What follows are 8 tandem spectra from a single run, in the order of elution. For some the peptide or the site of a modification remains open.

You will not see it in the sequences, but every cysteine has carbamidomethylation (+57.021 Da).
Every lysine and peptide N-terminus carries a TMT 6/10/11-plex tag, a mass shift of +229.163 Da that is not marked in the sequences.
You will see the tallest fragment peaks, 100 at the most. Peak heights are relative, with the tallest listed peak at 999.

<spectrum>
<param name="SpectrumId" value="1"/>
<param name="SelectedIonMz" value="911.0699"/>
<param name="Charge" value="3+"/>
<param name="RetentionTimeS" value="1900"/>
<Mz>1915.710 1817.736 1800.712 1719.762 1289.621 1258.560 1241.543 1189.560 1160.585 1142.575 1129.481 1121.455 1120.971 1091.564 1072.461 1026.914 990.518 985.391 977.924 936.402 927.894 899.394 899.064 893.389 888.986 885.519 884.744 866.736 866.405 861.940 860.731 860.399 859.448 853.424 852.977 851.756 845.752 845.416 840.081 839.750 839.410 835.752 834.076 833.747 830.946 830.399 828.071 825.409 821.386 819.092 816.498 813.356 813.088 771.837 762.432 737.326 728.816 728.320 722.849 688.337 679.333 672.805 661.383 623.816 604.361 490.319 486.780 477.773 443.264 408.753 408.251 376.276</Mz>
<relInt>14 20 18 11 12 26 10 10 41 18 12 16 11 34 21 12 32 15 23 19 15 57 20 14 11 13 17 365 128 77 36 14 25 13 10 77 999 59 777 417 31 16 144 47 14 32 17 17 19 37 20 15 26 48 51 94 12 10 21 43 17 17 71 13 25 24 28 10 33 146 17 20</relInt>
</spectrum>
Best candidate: KNDS[Phospho]SCNES[Phospho]TNNTGNNK [90%]; else KNDSS[Phospho]CNES[Phospho]TNNTGNNK [10%]
The doubt is over which residue is modified.
PTMs: phosphorylation on S4 and phosphorylation on S9; Protein match: ethanolamine-phosphate cytidylyltransferase (PF3D7_1347700, Q8IDM2); Organism: Plasmodium falciparum
Peak labels under the best match: 408.753 b3 2+; 737.326 b8 2+; 661.383 y4; 762.432 y5; 771.837 b9-H3PO4 2+; 688.337 b8-H3PO4 2+; 1160.585 y9-H3PO4; 1091.564 y8; 443.264 b4-H3PO4 2+; 990.518 y7; 486.780 b5-H3PO4 2+; 1258.560 y9; 604.361 y3; 859.448 y6-NH3; 490.319 y2; 1072.461 b15-H3PO4 2+; 816.498 b3; 376.276 y1; 1817.736 y14-H3PO4; 936.402 b12-H3PO4 2+; 672.805 b7 2+; 1121.455 b15 2+; 985.391 b12 2+; 1915.710 y14; 623.816 b7-H3PO4 2+; 885.519 b4-H3PO4; 1026.914 b13-H2O 2+; 728.816 b8-NH3 2+; 1289.621 y10-H3PO4; 1129.481 b16-H3PO4 2+; 1241.543 y9-NH3; 728.320 b8-H2O 2+

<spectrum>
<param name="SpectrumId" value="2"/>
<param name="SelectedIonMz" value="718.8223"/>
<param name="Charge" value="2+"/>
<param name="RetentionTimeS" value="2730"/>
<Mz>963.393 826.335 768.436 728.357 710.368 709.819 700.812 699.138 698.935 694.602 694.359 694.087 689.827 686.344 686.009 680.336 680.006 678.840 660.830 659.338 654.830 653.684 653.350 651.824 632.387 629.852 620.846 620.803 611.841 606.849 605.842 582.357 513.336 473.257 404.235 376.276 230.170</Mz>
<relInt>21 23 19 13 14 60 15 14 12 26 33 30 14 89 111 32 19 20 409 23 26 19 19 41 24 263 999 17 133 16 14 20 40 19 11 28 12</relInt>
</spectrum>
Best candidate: SSS[Phospho]WS[Phospho]HK [75%]; else S[Phospho]SSWS[Phospho]HK [5%]
The doubt is over which residue is modified.
Protein match: Serine/arginine-rich splicing factor 1 (PF3D7_0517300, Q8I3T5); Organism: Plasmodium falciparum
Peak labels under the best match: 709.819 precursor-H2O 2+; 513.336 y2; 680.336 y3; 376.276 y1; 826.335 b5-H3PO4; 659.338 b4-H3PO4; 963.393 b6-H3PO4; 582.357 y3-H3PO4; 473.257 b3-H3PO4; 768.436 y4-H3PO4; 230.170 intact tag; 404.235 b2

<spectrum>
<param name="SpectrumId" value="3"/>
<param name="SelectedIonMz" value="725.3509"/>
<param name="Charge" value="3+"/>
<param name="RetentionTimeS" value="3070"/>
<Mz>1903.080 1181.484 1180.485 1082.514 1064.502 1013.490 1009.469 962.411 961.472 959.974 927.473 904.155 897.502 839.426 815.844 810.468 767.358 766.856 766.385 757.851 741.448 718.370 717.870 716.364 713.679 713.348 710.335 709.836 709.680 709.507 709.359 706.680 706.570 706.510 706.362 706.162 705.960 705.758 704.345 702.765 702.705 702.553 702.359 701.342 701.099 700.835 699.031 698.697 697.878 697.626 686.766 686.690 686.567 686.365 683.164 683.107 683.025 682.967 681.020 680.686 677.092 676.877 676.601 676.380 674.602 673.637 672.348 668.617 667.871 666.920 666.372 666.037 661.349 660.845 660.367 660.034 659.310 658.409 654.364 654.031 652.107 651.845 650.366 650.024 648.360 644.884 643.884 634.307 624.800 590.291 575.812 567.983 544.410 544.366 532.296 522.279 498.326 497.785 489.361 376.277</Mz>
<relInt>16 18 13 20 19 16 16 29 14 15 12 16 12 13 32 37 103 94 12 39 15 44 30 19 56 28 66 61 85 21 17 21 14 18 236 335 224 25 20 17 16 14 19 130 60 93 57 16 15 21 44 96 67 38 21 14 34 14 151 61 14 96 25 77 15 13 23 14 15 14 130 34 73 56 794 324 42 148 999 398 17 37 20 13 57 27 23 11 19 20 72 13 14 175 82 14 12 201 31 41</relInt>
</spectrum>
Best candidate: YEKDS[Phospho]SS[Phospho]TNPAK [60%]; else YEKDS[Phospho]SST[Phospho]NPAK [30%]
The doubt is over which residue is modified.
Protein match: Adenylyl cyclase beta (PF3D7_0802600, C0H4R1); Organism: Plasmodium falciparum
Peak labels under the best match: 497.785 b4 2+; 544.366 y3; 658.409 y4; 767.358 b9-H3PO4 2+ M+1; 766.856 b9-H3PO4 2+; 532.296 b5-H3PO4 2+; 575.812 b6-H3PO4 2+; 710.335 b8-H3PO4 2+ M+1; 709.836 b8-H3PO4 2+; 659.310 b7-H3PO4 2+; 376.277 y1; 815.844 b9 2+; 1082.514 y8-H3PO4; 624.800 b6 2+; 1181.484 y8 M+1; 1013.490 y7; 741.448 y5-H2O; 522.279 b2; 1180.485 y8

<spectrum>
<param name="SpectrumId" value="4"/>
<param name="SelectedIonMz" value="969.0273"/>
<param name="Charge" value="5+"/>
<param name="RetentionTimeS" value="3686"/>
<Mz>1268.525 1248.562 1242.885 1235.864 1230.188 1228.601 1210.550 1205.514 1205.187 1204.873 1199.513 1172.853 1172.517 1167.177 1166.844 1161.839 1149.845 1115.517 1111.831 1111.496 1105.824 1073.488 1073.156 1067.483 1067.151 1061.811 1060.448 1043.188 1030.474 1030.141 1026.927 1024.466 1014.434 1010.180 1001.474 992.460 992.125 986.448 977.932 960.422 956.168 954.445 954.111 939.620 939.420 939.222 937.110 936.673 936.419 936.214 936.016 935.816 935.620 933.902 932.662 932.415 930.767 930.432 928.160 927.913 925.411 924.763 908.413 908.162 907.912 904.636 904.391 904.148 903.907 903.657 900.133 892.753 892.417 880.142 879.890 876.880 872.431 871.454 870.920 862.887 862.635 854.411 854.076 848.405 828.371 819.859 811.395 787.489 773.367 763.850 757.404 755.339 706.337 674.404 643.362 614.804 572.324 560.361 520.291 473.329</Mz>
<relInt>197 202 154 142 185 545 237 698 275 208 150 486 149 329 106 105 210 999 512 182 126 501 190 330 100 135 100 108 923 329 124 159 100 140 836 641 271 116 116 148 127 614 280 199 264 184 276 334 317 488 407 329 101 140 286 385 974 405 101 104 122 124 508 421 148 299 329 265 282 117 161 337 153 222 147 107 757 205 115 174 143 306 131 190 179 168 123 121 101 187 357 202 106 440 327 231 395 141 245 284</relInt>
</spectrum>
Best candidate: LNDANDENIS[Phospho]NDENNANDENNVNHINHGYNDDHLNSPK [98%]
PTMs: phosphorylation on S10; Protein match: TOG domain-containing protein (PF3D7_1322200, A0A5K1K9E8); Organism: Plasmodium falciparum
Peak labels: 1115.517 b8; 930.767 y22 3+ M+1; 1030.474 y25 3+ M+1; 1001.474 b7; 872.431 b6; 1205.514 y29 3+ M+1; 992.460 y24 3+ M+1; 954.445 y23 3+ M+1; 1228.601 b9; 1111.831 y27 3+ M+1; 1073.488 y26 3+ M+1; 674.404 y4; 930.432 y22 3+; 572.324 b3; 757.404 b5; 892.753 y21 3+ M+1; 1030.141 y25 3+; 643.362 b4; 854.411 y20 3+ M+1; 473.329 y2; 954.111 y23 3+; 1205.187 y29 3+; 992.125 y24 3+; 520.291 y7 2+; 1073.156 y26 3+; 1111.496 y27 3+; 892.417 y21 3+; 560.361 y3; 854.076 y20 3+; 787.489 y5

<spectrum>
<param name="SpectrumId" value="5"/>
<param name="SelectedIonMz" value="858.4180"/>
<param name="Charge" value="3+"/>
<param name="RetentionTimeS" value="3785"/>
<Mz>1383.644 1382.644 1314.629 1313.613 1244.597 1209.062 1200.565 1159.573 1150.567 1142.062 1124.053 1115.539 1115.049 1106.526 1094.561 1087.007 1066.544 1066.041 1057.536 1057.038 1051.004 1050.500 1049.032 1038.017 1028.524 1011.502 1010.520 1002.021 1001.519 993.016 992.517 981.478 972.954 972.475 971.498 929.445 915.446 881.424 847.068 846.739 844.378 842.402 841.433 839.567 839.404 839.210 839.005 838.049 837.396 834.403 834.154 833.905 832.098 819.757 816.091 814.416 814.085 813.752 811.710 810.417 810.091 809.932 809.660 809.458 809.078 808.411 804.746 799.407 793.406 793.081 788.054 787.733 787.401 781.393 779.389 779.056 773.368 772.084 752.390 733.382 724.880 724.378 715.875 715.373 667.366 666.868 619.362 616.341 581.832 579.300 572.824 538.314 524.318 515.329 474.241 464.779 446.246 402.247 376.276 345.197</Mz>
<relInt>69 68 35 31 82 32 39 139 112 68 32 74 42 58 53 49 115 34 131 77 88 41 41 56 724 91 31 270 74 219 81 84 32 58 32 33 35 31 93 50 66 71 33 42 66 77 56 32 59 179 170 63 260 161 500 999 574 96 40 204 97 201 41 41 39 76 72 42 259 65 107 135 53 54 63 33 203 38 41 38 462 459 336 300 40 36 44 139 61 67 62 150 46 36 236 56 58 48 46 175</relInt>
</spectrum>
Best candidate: DEPKFSS[Phospho]TDGNNNNIINR [55%]; else DEPKFS[Phospho]STDGNNNNIINR [40%]
The doubt is over which residue is modified.
Protein match: RING-type E3 ubiquitin transferase (PF3D7_1233600, Q8I586); Organism: Plasmodium falciparum
Peak labels under the best match: 1028.524 y9; 724.880 b9-H3PO4 2+ M+1; 724.378 b9-H3PO4 2+; 474.241 b2; 773.368 b9 2+; 345.197 b1; 538.314 b5 2+; 616.341 b7-H3PO4 2+; 1011.502 y9-NH3; 1051.004 y16 2+ M+1; 1244.597 y11; 1001.519 y16-H3PO4 2+; 572.824 b6-H2O 2+; 581.832 b6 2+; 446.246 a2; 1106.526 y17-NH3 2+; 464.779 b4 2+; 402.247 y3; 1050.500 y16 2+; 667.366 b8-H3PO4 2+ M+1; 515.329 y4; 666.868 b8-H3PO4 2+; 1066.041 y17-H3PO4 2+; 972.954 b13 2+; 971.498 y8; 1313.613 y12-H3PO4

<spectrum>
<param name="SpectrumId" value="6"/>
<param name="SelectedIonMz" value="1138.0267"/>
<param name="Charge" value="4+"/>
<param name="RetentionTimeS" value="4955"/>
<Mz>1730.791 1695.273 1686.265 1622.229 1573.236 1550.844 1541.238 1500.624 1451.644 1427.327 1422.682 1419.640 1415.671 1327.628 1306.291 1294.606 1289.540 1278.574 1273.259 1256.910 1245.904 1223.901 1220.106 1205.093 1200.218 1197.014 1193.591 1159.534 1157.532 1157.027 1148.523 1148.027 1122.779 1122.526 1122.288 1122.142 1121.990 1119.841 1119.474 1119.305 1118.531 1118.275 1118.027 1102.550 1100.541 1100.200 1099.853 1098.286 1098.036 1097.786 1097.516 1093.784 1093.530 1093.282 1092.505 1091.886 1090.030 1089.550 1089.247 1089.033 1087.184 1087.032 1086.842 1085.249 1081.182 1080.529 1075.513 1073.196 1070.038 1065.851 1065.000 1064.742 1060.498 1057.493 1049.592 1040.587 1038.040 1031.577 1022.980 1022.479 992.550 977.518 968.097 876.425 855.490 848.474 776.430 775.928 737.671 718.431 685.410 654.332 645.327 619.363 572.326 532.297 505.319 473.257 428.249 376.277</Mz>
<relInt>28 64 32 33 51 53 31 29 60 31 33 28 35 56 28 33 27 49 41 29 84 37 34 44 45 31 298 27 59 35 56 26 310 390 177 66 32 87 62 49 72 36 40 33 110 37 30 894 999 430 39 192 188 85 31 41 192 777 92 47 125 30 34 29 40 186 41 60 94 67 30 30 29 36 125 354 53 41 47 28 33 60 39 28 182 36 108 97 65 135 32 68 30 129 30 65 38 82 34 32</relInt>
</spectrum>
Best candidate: QDVLYETDKPQTM[Oxidation]DEAS[Phospho]YEETVDEDAHHVNEK [95%]
PTMs: oxidation on M13 and phosphorylation on S17; Protein match: High molecular weight rhoptry protein 3 (RhopH3, Q8I395); Organism: Plasmodium falciparum
Peak labels: 1193.591 b8; 855.490 y5; 718.431 y4; 619.363 y3; 776.430 b9 2+ M+1; 775.928 b9 2+; 1070.038 b14 2+; 473.257 b2; 654.332 y9 2+; 532.297 y7 2+; 977.518 b6; 1157.532 y18-H3PO4 2+ M+1; 1550.844 b9; 1022.980 y15 2+ M+1; 505.319 y2; 848.474 b5; 1157.027 y18-H3PO4 2+; 428.249 y5 2+; 992.550 y6; 1422.682 y10; 376.277 y1; 685.410 b4; 1092.505 y17-H3PO4 2+; 1197.014 y18-H2O 2+; 645.327 y9-H2O 2+; 572.326 b3; 1022.479 y15 2+; 876.425 y13 2+

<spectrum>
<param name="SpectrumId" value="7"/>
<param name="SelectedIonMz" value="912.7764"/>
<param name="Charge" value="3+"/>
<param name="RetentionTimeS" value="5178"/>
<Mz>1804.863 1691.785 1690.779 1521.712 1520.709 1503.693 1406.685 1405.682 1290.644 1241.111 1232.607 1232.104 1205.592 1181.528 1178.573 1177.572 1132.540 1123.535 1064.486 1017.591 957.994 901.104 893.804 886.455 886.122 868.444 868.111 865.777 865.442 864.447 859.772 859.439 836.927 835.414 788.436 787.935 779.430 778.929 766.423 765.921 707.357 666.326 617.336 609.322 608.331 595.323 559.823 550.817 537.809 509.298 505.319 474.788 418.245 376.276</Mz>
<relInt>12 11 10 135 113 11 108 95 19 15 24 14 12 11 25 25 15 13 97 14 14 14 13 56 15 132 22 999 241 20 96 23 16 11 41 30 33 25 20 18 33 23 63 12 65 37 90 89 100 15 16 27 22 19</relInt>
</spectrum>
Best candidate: SFNEQNDILDDTS[Phospho]LSSREK [95%]
PTMs: phosphorylation on S13; Protein match: AP-1 complex subunit gamma, putative (PF3D7_1455500, Q8IKS3); Organism: Plasmodium falciparum
Peak labels: 1521.712 b11 M+1; 1520.709 b11; 1406.685 b10 M+1; 1064.486 b7; 1405.682 b10; 559.823 y8-H3PO4 2+; 617.336 y9-H3PO4 2+; 788.436 y12-H3PO4 2+ M+1; 707.357 b4; 787.935 y12-H3PO4 2+; 474.788 y6 2+; 1178.573 b8 M+1; 1177.572 b8; 666.326 y9 2+; 418.245 y5 2+; 1290.644 b9; 376.276 y1; 505.319 y2; 836.927 y12 2+; 509.298 y7-H3PO4 2+; 1017.591 y7-H3PO4; 835.414 b5; 1691.785 b13-H3PO4 M+1; 1503.693 b11-NH3; 1690.779 b13-H3PO4

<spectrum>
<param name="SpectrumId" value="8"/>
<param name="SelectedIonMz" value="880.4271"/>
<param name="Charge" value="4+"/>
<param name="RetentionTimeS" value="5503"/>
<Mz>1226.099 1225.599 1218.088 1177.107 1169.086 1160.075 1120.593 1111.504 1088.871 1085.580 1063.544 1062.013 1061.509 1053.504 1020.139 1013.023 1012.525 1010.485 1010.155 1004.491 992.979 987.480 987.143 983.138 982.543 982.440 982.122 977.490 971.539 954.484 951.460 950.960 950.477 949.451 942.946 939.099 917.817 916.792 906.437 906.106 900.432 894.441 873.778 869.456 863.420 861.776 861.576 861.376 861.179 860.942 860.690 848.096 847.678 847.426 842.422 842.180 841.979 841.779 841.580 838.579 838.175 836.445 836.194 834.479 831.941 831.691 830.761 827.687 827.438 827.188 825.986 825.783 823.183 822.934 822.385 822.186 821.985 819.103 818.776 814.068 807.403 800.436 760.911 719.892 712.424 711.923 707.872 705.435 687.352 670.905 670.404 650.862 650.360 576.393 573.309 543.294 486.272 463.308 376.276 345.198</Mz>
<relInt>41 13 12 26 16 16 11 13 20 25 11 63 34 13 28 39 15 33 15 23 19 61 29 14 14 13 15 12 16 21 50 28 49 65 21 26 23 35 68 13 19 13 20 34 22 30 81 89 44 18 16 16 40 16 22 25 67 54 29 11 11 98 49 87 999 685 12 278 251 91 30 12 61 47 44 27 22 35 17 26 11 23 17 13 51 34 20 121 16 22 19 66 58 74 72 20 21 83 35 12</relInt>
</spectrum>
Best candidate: DLDNIS[Phospho]IKT[Phospho]NNEEDTINHEELSK [99%]
PTMs: phosphorylation on S6 and phosphorylation on T9; Protein match: non-specific serine/threonine protein kinase (PF3D7_1121900, Q8IIE7); Organism: Plasmodium falciparum
Peak labels: 705.435 y4; 834.479 y5; 463.308 y2; 576.393 y3; 573.309 b3; 650.862 y9 2+ M+1; 1062.013 b14-H3PO4 2+ M+1; 650.360 y9 2+; 951.460 y14 2+ M+1; 376.276 y1; 1061.509 b14-H3PO4 2+; 869.456 b6-H3PO4; 950.960 y14 2+; 1085.580 y7; 800.436 b5; 670.905 b8-H3PO4 2+ M+1; 486.272 y6 2+; 543.294 y7 2+; 707.872 y10 2+; 670.404 b8-H3PO4 2+; 760.911 b9-H3PO4 2+; 971.539 y6; 687.352 b4; 982.543 b7-H3PO4; 1225.599 b17-H3PO4 2+; 345.198 b1

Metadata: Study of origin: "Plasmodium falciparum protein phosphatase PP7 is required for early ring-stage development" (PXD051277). The sample is from Plasmodium falciparum 3D7. Sample conditions: strain: 3D7 DiCre PP7-HA:loxP; material: schizonts (saponin-lysed parasite pellet); medium: RPMI 1640 with Albumax II in human erythrocytes; extract: SMOAC phosphopeptide enrichment, basic reversed-phase fractionation; tmt channels: vehicle (DMSO) vs rapamycin-induced PP7 disruption, 5 each; fraction: fraction 4. Protein digestion was performed with trypsin. Run on Orbitrap Eclipse, fragmented with CID.